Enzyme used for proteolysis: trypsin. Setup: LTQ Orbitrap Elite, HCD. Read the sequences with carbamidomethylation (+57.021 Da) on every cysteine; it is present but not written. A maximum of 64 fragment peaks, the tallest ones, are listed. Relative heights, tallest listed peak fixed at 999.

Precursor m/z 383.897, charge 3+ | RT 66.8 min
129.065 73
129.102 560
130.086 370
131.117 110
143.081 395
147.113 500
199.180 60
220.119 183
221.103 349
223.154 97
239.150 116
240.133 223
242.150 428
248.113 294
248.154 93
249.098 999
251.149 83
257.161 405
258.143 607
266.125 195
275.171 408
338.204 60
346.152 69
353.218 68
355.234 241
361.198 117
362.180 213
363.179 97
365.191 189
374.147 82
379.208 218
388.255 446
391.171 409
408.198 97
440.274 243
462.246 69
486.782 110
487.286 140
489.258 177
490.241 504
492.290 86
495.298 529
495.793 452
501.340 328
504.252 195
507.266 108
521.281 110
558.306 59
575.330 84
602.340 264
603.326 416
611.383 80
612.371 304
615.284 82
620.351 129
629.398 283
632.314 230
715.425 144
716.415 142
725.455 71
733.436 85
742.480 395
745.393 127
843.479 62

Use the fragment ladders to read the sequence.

Neutral precursor mass: 1148.669 Da, from m/z 383.897 at charge 3+.

y series, read from the C-terminus, beginning at water plus a proton (19.018):
y1 147.113: +128.095 = K
y2 275.171: +128.058 = Q
y3 388.255: +113.084 = L/I
y4 501.340: +113.085 = L/I
y5 629.398: +128.058 = Q
y6 742.480: +113.082 = L/I
MH+ - last y ion: 407.20 = a stretch of undetermined residues

We read the b series from the N-terminus, starting from a proton (1.007):
b? 143.081: +142.074 = maybe A + A
b? 408.198: +265.117 = a gap (could be H + Q, in either order)
b? 521.281: +113.083 = L/I

That gives <gap 142.074><gap 265.117>LQLLQK; these steps do not settle the rest. Each L may be isoleucine.

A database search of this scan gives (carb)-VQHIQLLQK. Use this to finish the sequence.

142.074: (carb)-V, 142.074 by calculation
265.117: QH, 265.117 by calculation
Whole peptide: calculated 1148.667 Da, measured 1148.669.

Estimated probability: 85%
Labelled peaks:
m/z 258.14: y2-NH3
m/z 129.10: y1-H2O
m/z 147.11: y1
m/z 495.79: y8-NH3++
m/z 388.26: y3
m/z 242.15: IQ internal
m/z 391.17: b3-NH3
m/z 275.17: y2
m/z 257.16: y2-H2O
m/z 143.08: b1
m/z 742.48: y6
m/z 130.09: y1-NH3
m/z 501.34: y4
m/z 612.37: y5-NH3
m/z 629.40: y5
m/z 440.27: y7++
m/z 355.23: IQL internal
m/z 632.31: b5-NH3
m/z 379.21: QHI internal
m/z 266.13: QH internal
m/z 504.25: b4-NH3
m/z 745.39: b6-NH3
m/z 521.28: b4
m/z 507.27: QHIQ internal
m/z 223.15: HI-CO internal
m/z 408.20: b3
m/z 492.29: HIQL internal
m/z 251.15: HI internal
m/z 725.46: y6-NH3